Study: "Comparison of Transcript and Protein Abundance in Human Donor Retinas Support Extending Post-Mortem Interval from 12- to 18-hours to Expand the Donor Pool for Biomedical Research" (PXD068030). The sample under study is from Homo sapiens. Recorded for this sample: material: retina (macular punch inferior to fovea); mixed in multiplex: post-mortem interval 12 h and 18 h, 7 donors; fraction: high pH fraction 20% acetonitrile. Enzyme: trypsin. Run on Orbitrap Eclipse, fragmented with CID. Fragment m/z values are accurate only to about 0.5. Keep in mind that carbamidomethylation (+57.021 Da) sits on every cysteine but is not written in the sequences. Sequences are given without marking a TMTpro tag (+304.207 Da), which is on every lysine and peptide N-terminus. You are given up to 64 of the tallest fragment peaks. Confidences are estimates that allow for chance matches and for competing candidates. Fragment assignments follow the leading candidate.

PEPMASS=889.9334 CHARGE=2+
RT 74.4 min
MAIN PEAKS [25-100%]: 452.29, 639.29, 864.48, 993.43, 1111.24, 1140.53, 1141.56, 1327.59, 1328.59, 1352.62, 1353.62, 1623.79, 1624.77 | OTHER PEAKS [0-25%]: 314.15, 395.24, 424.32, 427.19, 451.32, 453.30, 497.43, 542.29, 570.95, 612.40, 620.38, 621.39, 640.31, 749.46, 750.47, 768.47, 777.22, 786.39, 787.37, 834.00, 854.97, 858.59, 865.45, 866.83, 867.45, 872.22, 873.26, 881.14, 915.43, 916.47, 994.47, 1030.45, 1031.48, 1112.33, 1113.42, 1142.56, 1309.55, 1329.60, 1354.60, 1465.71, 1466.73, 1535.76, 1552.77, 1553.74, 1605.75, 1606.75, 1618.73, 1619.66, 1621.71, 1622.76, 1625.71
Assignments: y3 = 314.15; a1 = 424.32; y4 = 427.19; b1 = 452.29; b1 M+1 = 453.30; y5 = 542.29; b3 = 620.38; y6-H2O = 621.39; y6 = 639.29; y6 M+1 = 640.31; b4 = 749.46; b4 M+1 = 750.47; y7-H2O = 768.47; y7 = 786.39; y7 M+1 = 787.37; b5 = 864.48; b5 M+1 = 865.45; prec-H2O^2+ = 881.14; y8 = 915.43; y8 M+1 = 916.47; b6 = 993.43; b6 M+1 = 994.47; y9 = 1030.45; y9 M+1 = 1031.48; b7 = 1140.53; b7 M+1 = 1141.56; y12-H2O = 1309.55; y12 = 1327.59; y12 M+1 = 1328.59; b9 = 1352.62; b9 M+1 = 1353.62; b10 = 1465.71; b10 M+1 = 1466.73; b11-NH3 = 1535.76; b11 = 1552.77; b11 M+1 = 1553.74; b12-H2O = 1605.75; b12 = 1623.79; b12 M+1 = 1624.77
Putative peptide: FPAEDEFPDLSAH
Estimated confidence: 0.99
Chemical formula: C75[13C]7H116N16[15N]2O26 | Monoisotopic mass: 1777.8484 Da | Share of listed intensity explained: 79% | Cleavages seen: 11 of 12 | Peptide ends: one end was not made by the enzyme | Order not shown by the fragments: P2-A3